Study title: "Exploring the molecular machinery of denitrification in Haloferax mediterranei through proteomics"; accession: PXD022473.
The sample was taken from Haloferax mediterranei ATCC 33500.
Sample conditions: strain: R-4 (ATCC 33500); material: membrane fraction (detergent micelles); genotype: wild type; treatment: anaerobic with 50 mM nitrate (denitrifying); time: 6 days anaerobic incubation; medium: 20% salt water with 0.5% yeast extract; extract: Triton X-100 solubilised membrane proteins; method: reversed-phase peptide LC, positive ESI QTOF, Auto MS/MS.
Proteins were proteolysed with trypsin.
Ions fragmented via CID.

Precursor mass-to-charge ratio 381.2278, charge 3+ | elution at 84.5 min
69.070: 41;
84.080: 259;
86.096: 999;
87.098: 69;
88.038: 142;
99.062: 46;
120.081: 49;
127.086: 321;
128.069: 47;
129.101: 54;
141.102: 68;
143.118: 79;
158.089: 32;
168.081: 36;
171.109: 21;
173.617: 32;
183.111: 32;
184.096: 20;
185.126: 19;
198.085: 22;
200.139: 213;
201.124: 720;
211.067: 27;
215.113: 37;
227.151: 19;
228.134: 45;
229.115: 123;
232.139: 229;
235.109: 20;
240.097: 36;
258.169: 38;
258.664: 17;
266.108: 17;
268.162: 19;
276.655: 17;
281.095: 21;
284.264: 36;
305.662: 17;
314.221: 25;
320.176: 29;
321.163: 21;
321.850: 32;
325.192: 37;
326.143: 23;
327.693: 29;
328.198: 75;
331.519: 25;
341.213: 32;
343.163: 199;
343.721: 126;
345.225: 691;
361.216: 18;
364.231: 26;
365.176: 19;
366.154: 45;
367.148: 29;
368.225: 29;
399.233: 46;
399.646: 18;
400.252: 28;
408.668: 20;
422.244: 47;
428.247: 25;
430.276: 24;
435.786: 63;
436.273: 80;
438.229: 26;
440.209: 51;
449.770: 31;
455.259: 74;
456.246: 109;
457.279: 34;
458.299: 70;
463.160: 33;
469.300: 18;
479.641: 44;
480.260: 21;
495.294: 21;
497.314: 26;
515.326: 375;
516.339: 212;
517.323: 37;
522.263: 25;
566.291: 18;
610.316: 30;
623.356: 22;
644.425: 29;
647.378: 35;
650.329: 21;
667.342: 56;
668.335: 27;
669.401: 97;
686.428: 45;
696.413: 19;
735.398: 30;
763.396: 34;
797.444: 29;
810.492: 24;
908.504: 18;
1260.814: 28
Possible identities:
  DINLK[Carbamyl]GLLGR [90%]
Modified residues: carbamylation on K5
Chemical formula: C49H88N16O15
Calculated monoisotopic mass: 1140.6615 Da
Share of listed intensity explained: 60%
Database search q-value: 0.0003
Protein: AIM24 family protein (HFX_1448, I3R4J6)
Residues: 182-191
Organism: Haloferax mediterranei
Marked peaks: [(86.096, "imm(L/I)"), (87.098, "imm(L/I) M+1"), (88.038, "a1"), (200.139, "IN-CO internal"), (201.124, "a2"), (215.113, "y2-NH3"), (228.134, "IN internal"), (229.115, "b2"), (232.139, "y2"), (258.169, "y5^2+"), (305.662, "b5-NH3^2+"), (328.198, "y3-NH3"), (343.163, "b3"), (343.721, "y6^2+"), (345.225, "y3"), (399.233, "b7^2+"), (428.247, "a4"), (438.229, "b4-H2O"), (456.246, "b4"), (457.279, "y8^2+"), (515.326, "y5"), (610.316, "b5-NH3"), (667.342, "b6-NH3"), (669.401, "y6-NH3"), (686.428, "y6"), (797.444, "b7")]